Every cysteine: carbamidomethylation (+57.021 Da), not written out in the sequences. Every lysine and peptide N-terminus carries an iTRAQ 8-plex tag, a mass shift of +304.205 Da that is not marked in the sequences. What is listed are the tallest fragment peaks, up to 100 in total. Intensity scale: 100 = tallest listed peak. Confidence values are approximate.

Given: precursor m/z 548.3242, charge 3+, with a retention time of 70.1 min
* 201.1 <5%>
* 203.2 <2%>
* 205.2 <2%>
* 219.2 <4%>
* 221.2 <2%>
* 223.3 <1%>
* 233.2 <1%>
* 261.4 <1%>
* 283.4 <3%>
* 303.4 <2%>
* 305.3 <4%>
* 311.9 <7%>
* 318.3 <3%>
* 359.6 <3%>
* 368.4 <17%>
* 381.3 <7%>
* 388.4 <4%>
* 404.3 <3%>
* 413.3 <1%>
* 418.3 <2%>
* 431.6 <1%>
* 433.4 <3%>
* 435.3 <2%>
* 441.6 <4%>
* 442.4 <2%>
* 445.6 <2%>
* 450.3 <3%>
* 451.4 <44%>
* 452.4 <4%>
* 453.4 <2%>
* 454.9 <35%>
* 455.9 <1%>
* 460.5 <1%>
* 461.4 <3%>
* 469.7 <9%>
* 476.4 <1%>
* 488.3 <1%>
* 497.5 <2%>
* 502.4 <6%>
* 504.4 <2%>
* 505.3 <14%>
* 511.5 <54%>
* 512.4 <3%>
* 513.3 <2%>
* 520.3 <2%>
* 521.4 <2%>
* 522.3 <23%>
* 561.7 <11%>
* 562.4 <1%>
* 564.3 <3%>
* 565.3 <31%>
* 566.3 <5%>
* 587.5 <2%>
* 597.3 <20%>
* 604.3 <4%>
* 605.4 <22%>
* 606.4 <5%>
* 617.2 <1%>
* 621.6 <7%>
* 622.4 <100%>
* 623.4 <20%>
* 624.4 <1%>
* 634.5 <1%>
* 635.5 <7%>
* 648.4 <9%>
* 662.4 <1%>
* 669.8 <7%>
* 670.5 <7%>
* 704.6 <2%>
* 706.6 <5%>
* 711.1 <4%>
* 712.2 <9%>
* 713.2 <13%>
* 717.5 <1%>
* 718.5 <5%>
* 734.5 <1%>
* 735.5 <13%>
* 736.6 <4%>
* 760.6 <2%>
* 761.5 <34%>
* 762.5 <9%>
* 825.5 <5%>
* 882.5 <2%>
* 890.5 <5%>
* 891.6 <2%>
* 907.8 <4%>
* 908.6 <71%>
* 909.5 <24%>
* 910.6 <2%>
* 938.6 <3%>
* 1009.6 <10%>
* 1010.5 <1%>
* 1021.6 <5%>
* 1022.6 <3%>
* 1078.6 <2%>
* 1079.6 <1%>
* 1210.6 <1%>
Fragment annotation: 622.4 is y(3)+; 908.6 is b(5)+; 511.5 is b(6)++; 451.4 is y(1)+; 454.9 is b(5)++; 761.5 is b(4)+; 565.3 is y(2)+; 909.5 is b(5)+ iso1; 605.4 is y(3)-NH3+; 623.4 is y(3)+ iso1; 597.3 is b(8)++; 368.4 is y(4)++; 505.3 is a(2)+; 735.5 is y(4)+; 762.5 is b(4)+ iso1; 648.4 is b(3)+; 381.3 is b(4)++; 502.4 is b(6)-H2O++; 566.3 is y(2)+ iso1; 1021.6 is b(6)+; 718.5 is y(4)-NH3+; 890.5 is b(5)-H2O+; 606.4 is y(3)-NH3+ iso1; 452.4 is y(1)+ iso1; 736.6 is y(4)+ iso1; 283.4 is y(2)++; 404.3 is b(1)+; 1022.6 is b(6)+ iso1; 1078.6 is b(7)+; 891.6 is b(5)-H2O+ iso1; 882.5 is y(5)+; 1079.6 is b(7)+ iso1
Sequences that fit:
1. VEDLFIGNK: 99%
Molecular formula: C61[13C]14H123N17[15N]2O21
Cleavages seen: 7 of 8
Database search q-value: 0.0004
Protein: Nucleoside diphosphate kinase homolog 7 (Nme7, Q9QXL7)

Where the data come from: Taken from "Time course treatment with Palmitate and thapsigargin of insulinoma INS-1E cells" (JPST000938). Sampled organism(s): Rattus rattus. Sample conditions: material: INS-1E insulinoma cells; strain: INS-1E. Proteins were proteolysed with trypsin. Instrument: LTQ Orbitrap Velos (fragmentation by CID). Fragments were measured at unit resolution, so match them within 0.5 m/z.